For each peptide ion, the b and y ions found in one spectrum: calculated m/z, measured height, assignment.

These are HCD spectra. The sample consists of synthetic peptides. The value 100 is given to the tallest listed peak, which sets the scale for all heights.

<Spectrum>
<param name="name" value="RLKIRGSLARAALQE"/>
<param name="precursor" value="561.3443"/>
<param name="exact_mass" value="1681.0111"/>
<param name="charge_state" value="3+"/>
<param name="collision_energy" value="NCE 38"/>
<mass_to_charge>148.060 270.192 276.119 334.240 362.751 398.287 462.809 498.327 511.371 642.873 703.957 706.920 758.416 763.462 871.500 958.532 1015.553</mass_to_charge>
<int>100 8 17 50 8 11 6 17 7 23 25 27 13 54 13 13 44</int>
<label>"y1" "b2" "y2" "b5^2+" "b6^2+" "b3" "b8^2+" "b9^2+" "b4" "y12^2+" "b13^2+" "y13^2+" "y7" "y14^2+" "y8" "y9" "y10"</label>
</Spectrum>

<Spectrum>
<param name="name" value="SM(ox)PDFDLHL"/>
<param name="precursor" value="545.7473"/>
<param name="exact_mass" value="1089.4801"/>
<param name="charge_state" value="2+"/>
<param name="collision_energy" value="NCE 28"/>
<mass_to_charge>132.102 235.075 269.161 382.245 428.714 497.272 502.231 644.340 759.367 856.420</mass_to_charge>
<int>3 25 18 9 21 2 2 9 5 100</int>
<label>"y1" "b2" "y2" "y3" "y7^2+" "y4" "y8^2+" "y5" "y6" "y7"</label>
</Spectrum>

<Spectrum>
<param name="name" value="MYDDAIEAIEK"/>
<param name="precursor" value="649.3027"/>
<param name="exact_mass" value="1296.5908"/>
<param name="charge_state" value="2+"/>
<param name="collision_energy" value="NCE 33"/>
<mass_to_charge>147.113 276.155 295.111 389.239 410.138 460.277 525.165 583.782 589.319 596.202 702.403 709.286 773.440 838.329 888.467 909.366 1003.494 1166.558</mass_to_charge>
<int>17 32 37 28 17 45 7 1 50 5 34 1 29 1 33 1 100 36</int>
<label>"y1" "y2" "b2" "y3" "b3" "y4" "b4" "y10^2+" "y5" "b5" "y6" "b6" "y7" "b7" "y8" "b8" "y9" "y10"</label>
</Spectrum>

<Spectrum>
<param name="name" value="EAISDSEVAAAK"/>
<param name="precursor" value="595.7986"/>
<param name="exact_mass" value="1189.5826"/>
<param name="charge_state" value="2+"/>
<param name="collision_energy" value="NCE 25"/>
<mass_to_charge>147.113 201.087 218.150 289.187 314.171 338.187 360.224 395.701 401.203 439.217 459.293 495.759 516.230 531.277 588.335 603.262 675.367 732.305 790.394 831.373 877.426 902.410 973.447 990.510 1061.547</mass_to_charge>
<int>3 33 7 6 10 1 9 1 2 5 6 18 1 1 7 1 27 1 32 1 100 1 1 20 1</int>
<label>"y1" "b2" "y2" "y3" "b3" "y7^2+" "y4" "y8^2+" "b4" "y9^2+" "y5" "y10^2+" "b5" "y11^2+" "y6" "b6" "y7" "b7" "y8" "b8" "y9" "b9" "b10" "y10" "y11"</label>
</Spectrum>

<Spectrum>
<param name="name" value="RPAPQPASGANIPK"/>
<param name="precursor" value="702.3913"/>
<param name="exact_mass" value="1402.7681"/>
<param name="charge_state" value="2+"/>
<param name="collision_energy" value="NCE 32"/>
<mass_to_charge>147.113 244.166 325.198 357.250 359.703 403.219 431.730 467.249 471.293 524.270 550.310 580.812 599.351 686.383 718.399 805.432 854.473 862.453 933.490 1047.533 1079.584 1150.621 1160.617 1247.674</mass_to_charge>
<int>12 100 3 4 2 2 5 9 1 15 13 9 1 1 7 4 2 5 12 56 1 1 54 1</int>
<label>"y1" "y2" "b3" "y3" "b7^2+" "b8^2+" "b9^2+" "b10^2+" "y4" "b11^2+" "b5" "b12^2+" "y6" "y7" "b7" "b8" "y9" "b9" "b10" "b11" "y11" "y12" "b12" "y13"</label>
</Spectrum>

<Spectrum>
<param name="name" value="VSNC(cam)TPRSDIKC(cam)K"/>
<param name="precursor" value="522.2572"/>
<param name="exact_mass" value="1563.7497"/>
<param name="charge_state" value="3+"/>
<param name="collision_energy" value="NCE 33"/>
<mass_to_charge>147.113 187.108 274.665 301.151 307.143 408.195 435.238 453.745 461.181 502.271 548.323 552.795 632.810 663.349 689.832 709.829 733.348 750.381 1003.535 1017.442 1104.583 1264.614</mass_to_charge>
<int>3 10 2 1 23 1 3 1 1 7 7 7 14 1 42 1 100 1 3 1 1 1</int>
<label>"y1" "b2" "y4^2+" "b3" "y2" "b7^2+" "y3" "y7^2+" "b4" "y8^2+" "y4" "y9^2+" "y10^2+" "y5" "y11^2+" "b12^2+" "y12^2+" "y6" "y8" "b9" "y9" "y10"</label>
</Spectrum>

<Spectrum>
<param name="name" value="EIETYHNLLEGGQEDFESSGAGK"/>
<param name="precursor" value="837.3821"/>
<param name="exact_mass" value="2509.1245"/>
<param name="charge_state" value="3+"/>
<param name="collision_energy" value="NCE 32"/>
<mass_to_charge>147.113 204.134 243.134 275.171 332.193 391.688 419.225 444.198 473.224 500.740 506.257 557.282 621.804 634.773 635.299 773.346 782.368 807.376 887.389 897.395 937.929 938.423 1000.473 1026.438 1113.557 1134.506 1154.496 1211.517 1242.600 1268.539 1299.622 1356.643 1397.582 1484.702 1510.666 1728.771</mass_to_charge>
<int>11 46 34 24 48 2 50 3 3 5 100 2 2 1 60 14 58 2 31 62 2 2 47 47 22 3 5 7 15 23 4 8 14 2 2 1</int>
<label>"y1" "y2" "b2" "y3" "y4" "y8^2+" "y5" "b7^2+" "b4" "b8^2+" "y6" "b9^2+" "b10^2+" "y13^2+" "y7" "b6" "y8" "b14^2+" "b7" "y9" "y18^2+" "b16^2+" "b8" "y10" "b9" "y21^2+" "y11" "y12" "b10" "y13" "b11" "b12" "y14" "b13" "y15" "b15"</label>
</Spectrum>

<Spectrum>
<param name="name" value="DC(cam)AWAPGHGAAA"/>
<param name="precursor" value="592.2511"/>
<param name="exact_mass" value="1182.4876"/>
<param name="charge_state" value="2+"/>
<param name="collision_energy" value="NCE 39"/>
<mass_to_charge>161.092 232.129 276.065 289.151 290.646 347.102 426.210 483.231 533.181 580.284 604.218 651.321 837.400 908.437</mass_to_charge>
<int>9 1 100 2 1 52 46 15 5 90 6 30 4 2</int>
<label>"y2" "y3" "b2" "y4" "y7^2+" "b3" "y5" "y6" "b4" "y7" "b5" "y8" "y9" "y10"</label>
</Spectrum>

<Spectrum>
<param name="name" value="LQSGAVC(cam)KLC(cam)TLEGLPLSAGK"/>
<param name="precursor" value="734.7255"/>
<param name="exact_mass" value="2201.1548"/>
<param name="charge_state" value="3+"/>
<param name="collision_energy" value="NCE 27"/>
<mass_to_charge>147.113 204.134 242.150 275.171 286.674 329.182 362.203 386.203 436.248 457.241 475.287 479.263 492.790 556.309 559.278 572.340 609.802 623.329 666.344 730.865 742.446 743.919 759.376 815.918 823.934 844.435 864.445 871.488 873.468 908.987 937.497 957.519 981.013 984.572 1028.532 1045.043 1085.620 1117.549 1218.597 1245.651 1358.735 1486.830 1646.860</mass_to_charge>
<int>1 5 60 4 2 9 9 1 1 4 2 1 1 3 1 40 2 1 1 2 26 3 3 2 14 1 1 21 12 6 16 2 100 7 1 1 6 1 1 6 3 1 1</int>
<label>"y1" "y2" "b2" "y3" "y6^2+" "b3" "y4" "b4" "y9^2+" "b5" "y5" "b9^2+" "y10^2+" "b6" "b10^2+" "y6" "b11^2+" "y12^2+" "b12^2+" "b13^2+" "y8" "y14^2+" "b14^2+" "b15^2+" "y15^2+" "b8" "b16^2+" "y9" "y16^2+" "y17^2+" "y18^2+" "b9" "y19^2+" "y10" "b20^2+" "y20^2+" "y11" "b10" "b11" "y12" "y13" "y14" "y15"</label>
</Spectrum>